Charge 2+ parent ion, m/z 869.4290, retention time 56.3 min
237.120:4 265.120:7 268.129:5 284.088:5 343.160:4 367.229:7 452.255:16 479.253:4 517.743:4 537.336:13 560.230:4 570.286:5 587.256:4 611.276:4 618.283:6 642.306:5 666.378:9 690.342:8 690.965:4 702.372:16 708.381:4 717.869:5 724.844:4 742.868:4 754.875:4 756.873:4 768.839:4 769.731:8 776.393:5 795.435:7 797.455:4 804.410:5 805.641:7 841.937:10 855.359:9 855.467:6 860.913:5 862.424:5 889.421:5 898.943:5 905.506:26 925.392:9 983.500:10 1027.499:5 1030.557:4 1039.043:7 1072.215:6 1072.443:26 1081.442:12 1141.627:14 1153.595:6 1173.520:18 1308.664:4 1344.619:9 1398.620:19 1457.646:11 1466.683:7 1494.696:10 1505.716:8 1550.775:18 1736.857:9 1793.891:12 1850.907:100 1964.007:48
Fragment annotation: 611.28 y5, 925.39 y8, 1072.44 y9, 1173.52 y10, 587.26 y10^2+, 452.26 b5, 666.38 b7, 776.39 y14-H2O^2+, 265.12 b3-NH3, 795.44 b8-H2O, 860.91 p-NH3^2+
Putative peptide: (pyro)-QGLLGLTFANEADYDK
Est. probability: 0.90
Runners-up: none
Chemical formula: C78H116N18O27; Monoisotopic mass: 1736.8257 Da; Share of listed intensity explained: 17%; Neutral mass: 1736.843 Da

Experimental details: The analysed material came from Flavobacterium johnsoniae. The proteins were cleaved with trypsin. MS/MS acquired on timsTOF Pro.